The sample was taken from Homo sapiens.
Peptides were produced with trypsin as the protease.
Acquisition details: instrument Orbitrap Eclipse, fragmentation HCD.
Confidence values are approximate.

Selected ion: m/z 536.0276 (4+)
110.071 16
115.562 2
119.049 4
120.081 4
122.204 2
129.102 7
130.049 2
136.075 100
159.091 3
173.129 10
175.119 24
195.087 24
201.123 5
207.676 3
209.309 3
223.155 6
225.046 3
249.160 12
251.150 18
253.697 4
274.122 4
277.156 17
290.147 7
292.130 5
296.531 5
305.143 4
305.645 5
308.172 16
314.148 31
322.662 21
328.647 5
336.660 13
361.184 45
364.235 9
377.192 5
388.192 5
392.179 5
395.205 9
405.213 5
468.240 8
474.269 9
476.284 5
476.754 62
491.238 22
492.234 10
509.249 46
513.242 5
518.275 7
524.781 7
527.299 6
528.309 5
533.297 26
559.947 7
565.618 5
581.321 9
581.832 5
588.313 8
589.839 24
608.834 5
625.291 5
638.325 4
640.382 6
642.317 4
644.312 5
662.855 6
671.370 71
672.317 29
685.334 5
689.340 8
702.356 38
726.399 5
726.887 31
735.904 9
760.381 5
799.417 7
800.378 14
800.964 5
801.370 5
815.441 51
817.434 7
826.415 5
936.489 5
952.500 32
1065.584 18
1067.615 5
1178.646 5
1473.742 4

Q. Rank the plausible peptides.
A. GHLSNYQYLLHLNNLADR
Confidence: confident, 99%
Could also be: none in contention

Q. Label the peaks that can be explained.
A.
175.119 → y1 +R
290.147 → y2 +D
361.184 → y3 +A
474.269 → y4 +L
588.313 → y5 +N
702.356 → y6 +N
815.441 → y7 +L
952.500 → y8 +H
476.754 → y8++
1065.584 → y9 +L
533.297 → y9++
589.839 → y10++ +L
671.370 → y11++ +Y
195.087 → b2 +GH
308.172 → b3 +L
395.205 → b4 +S
509.249 → b5 +N
672.317 → b6 +Y
336.660 → b6++
800.378 → b7 +Q
685.334 → y6-NH3
468.240 → y8-NH3++
524.781 → y9-NH3++
581.321 → y10-NH3++
662.855 → y11-NH3++
726.399 → y12-H2O++
726.887 → y12-NH3++
377.192 → b4-H2O
491.238 → b5-H2O
392.179 → b7-NH3++
173.129 → int LS-CO
201.123 → int LS
223.155 → int HL-CO
249.160 → int YL-CO
251.150 → int HL
277.156 → int YL
292.130 → int YQ
364.235 → int LLH
405.213 → int QYL
527.299 → int YLLH
110.071 → imm. H
136.075 → imm. Y

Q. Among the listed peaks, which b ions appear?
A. b2, b3, b4, b5, b6 and b7.